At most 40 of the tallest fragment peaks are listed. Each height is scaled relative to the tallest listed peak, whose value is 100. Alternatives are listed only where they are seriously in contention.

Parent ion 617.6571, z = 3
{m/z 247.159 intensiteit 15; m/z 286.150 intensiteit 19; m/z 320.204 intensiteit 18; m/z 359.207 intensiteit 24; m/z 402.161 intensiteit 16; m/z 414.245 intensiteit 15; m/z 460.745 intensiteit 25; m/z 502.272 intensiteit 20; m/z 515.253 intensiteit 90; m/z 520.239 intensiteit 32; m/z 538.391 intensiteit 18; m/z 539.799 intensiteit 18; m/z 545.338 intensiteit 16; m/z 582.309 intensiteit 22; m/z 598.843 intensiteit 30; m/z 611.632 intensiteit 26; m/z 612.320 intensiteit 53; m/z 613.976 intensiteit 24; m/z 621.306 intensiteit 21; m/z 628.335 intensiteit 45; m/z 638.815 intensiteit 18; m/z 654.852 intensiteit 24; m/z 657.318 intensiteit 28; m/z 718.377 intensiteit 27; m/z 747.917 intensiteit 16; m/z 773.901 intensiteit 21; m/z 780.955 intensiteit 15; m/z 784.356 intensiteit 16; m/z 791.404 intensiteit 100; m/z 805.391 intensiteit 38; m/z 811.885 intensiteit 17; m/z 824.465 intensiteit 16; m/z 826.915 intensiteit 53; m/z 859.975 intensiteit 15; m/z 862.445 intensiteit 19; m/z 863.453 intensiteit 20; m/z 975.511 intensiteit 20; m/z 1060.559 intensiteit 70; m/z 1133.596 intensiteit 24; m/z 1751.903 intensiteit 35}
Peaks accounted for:
* 515.25 = y5
* 628.34 = y6 +L
* 791.40 = y7 +Y
* 1133.60 = y9 +QK[hydroxyisobutyryl]
* 826.92 = y14^2+
* 1751.90 = y15 +V
* 718.38 = b7
* 1060.56 = b9 +QK[hydroxyisobutyryl]
* 612.32 = b10^2+ +Y
First choice: VVGSEFVQK[hydroxyisobutyryl]YLGEGPR
Posterior probability: 0.40
Neutral mass: 1849.949 Da

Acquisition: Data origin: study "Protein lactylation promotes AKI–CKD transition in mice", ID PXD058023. Biological source: Mus musculus. Sample conditions: material: kidney. The digesting enzyme was trypsin. The peptides were measured on timsTOF Pro. Processing: isotope clusters collapsed and converted to charge 1; other peaks left as measured.